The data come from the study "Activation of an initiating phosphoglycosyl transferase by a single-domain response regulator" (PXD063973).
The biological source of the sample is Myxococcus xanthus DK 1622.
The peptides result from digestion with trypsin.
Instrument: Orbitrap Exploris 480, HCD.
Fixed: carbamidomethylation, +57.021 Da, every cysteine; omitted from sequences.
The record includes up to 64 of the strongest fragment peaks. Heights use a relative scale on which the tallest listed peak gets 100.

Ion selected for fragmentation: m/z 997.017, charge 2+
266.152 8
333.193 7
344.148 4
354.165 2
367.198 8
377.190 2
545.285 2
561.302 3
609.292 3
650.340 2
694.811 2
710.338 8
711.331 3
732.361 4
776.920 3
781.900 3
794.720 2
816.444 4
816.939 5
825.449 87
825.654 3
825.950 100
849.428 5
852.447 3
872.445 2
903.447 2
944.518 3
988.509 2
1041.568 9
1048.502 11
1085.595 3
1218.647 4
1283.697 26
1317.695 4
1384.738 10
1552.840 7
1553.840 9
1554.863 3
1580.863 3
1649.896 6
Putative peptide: DVEPPATPLEAQLAEVWK [90%]
Modified residues: none | Calculated mass: 1992.0204 Da | Intensity explained: 80% | Cleavages seen: 7 of 17 | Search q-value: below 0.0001 | From protein: Non-ribosomal peptide synthetase/polyketide synthase (MXAN_3779, Q1D5W2) | Precursor neutral mass: 1992.019 Da | Order taken from the database: D1-E3, P5-A6, P8-E10, A11-A14, E15-V16, W17-K18
Ions assigned: 333.193 y2, 561.302 y4, 944.518 y8, 1283.697 y11, 1384.738 y12, 1552.840 y14, 776.920 y14++, 1649.896 y15, 825.449 y15++, 344.148 b3, 609.292 b6, 710.338 b7, 816.444 y15-H2O++, 816.939 y15-NH3++, 988.509 precursor-NH3++, 266.152 internal PPA, 367.198 internal PPAT, 825.950 y15++ isotope, 1553.840 y14 isotope